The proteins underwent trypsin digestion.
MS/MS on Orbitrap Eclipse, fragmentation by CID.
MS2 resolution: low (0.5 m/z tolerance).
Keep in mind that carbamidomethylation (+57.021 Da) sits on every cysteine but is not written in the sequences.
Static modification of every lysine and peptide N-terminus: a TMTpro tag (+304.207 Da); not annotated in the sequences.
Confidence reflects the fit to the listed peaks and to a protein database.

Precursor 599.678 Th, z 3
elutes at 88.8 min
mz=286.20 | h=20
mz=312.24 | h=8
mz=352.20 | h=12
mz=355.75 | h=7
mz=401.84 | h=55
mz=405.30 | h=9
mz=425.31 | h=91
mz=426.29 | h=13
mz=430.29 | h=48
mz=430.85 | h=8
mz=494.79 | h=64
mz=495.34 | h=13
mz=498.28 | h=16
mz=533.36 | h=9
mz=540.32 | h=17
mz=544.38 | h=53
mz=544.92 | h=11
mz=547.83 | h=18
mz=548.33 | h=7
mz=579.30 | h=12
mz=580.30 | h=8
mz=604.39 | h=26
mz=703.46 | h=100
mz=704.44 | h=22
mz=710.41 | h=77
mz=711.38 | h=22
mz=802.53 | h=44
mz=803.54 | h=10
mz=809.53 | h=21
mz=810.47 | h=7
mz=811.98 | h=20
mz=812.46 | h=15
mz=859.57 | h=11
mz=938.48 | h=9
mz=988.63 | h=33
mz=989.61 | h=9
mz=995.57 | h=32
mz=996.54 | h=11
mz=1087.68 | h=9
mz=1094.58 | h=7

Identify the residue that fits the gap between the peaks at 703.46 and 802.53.
The difference is 99.07, which corresponds to valine (V), residue mass 99.07.

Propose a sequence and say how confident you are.
EVAVVGEVLGDLHR (99%)

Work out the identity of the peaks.
703.46: b4 | 425.31: y3 | 710.41: y6 | 494.79: b7++ | 401.84: b5++ | 544.38: b8++ | 430.29: b6++ | 802.53: b5 | 988.63: b7 | 995.57: y9 | 604.39: b3 | 704.44: b4 13C | 711.38: y6 13C | 809.53: y7 | 811.98: b13++ | 547.83: y10++ | 540.32: y4 | 498.28: y9++ | 426.29: y3 13C | 579.30: y5-H2O | 996.54: y9 13C | 859.57: b6 | 803.54: b5 13C | 405.30: y7++ | 989.61: b7 13C | 1087.68: b8 | 533.36: b2 | 938.48: y8 | 312.24: y2 | 355.75: y6++ | 810.47: y7 13C | 1094.58: y10

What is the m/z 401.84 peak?
m/z 401.84 is b5++: the first 5 residues (EVAVV), charge 2+.

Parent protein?
Thymidylate kinase (KY5_5111, A0A291QEJ7), residues 605 to 618.

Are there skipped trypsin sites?
Zero.

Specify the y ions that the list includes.
y2, y3, y4, y6, y7, y8, y9 and y10.